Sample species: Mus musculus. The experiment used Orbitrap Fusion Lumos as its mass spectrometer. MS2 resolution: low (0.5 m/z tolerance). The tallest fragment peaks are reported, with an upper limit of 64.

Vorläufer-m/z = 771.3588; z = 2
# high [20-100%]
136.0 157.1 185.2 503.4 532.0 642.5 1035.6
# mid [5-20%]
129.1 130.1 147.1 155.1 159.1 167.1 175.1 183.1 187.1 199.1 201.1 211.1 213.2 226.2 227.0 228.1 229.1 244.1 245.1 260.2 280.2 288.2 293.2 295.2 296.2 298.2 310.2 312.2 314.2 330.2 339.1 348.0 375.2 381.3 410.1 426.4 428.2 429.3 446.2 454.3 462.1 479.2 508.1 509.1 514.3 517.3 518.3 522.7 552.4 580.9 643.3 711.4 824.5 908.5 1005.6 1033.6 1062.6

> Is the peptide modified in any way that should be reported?
Yes, list phosphorylation on S7 and phosphorylation on S9.

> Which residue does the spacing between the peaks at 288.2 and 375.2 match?
The gap comes to 87.0. The residue that fits is serine (S), residue mass 87.0.

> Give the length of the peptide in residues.
Residues: 15.

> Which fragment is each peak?
175.1 -> y1 +R, 288.2 -> y2 +I, 375.2 -> y3 +S, 446.2 -> y4 +A, 642.5 -> y6 +PV, 185.2 -> b2 +AL, 711.4 -> y7-H3PO4, 580.9 -> y12-H3PO4++, 167.1 -> b2-H2O, 410.1 -> a5, 157.1 -> a2 or y1-H2O, 643.3 -> y6 iso1

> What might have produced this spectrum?
ALVGPGS[+79.9663]AS[+79.9663]PVASIR (confidence 99%)